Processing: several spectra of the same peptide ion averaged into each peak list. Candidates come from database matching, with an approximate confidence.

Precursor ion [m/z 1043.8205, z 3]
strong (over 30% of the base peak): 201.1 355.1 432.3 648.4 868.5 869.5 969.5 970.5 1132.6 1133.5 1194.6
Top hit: NQILYC[+57.0215]TSLSWSADGSTLYTGYTDGSIR - about even
Ion assignments: 432.3 y4, 648.4 y6, 868.5 y8, 869.5 y8+i, 969.5 y9, 970.5 y9+i, 1132.6 y10, 1133.5 y10+i

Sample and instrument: The analysed material came from Zea mays. The method of fragmentation was HCD. Fragment tolerance: 0.5 m/z.